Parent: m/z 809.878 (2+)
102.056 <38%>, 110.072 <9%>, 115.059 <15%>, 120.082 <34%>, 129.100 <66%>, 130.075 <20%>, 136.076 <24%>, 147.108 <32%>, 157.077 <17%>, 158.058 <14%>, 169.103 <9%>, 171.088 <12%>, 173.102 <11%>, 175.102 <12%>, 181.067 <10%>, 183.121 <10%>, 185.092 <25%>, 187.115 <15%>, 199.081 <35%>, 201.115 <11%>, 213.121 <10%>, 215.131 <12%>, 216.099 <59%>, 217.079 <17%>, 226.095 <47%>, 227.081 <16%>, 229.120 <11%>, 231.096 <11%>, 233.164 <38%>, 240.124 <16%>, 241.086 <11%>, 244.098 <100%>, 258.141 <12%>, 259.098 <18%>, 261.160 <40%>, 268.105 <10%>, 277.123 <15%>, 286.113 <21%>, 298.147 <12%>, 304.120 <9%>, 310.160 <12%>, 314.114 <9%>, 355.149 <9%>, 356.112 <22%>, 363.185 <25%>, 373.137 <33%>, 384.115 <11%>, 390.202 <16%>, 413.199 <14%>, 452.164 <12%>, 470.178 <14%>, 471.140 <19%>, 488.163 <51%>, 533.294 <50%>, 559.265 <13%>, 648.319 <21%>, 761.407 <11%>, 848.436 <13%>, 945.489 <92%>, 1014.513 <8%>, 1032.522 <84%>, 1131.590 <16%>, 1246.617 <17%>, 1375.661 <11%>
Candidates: {"NEEDVSPSLDGLSEK": 0.99}
Molecular formula: C66H107N17O30; Order taken from the database: N1-E2, G11-L12, S13-K15
Ion assignments:
102.06: E immonium
185.09: int. SP
216.10: a2
229.12: int. LD
356.11: b3-NH3
363.19: y3
373.14: b3
471.14: b4-NH3
488.16: b4
533.29: y5
648.32: y6
761.41: y7
848.44: y8
945.49: y9
1014.51: y10-H2O
1032.52: y10
1131.59: y11
1246.62: y12
1375.66: y13

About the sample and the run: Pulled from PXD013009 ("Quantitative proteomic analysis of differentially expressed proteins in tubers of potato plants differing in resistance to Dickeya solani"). Source organism: Solanum tuberosum. Recorded for this sample: material: tuber tissue. The protease used was trypsin. The instrument was Q Exactive.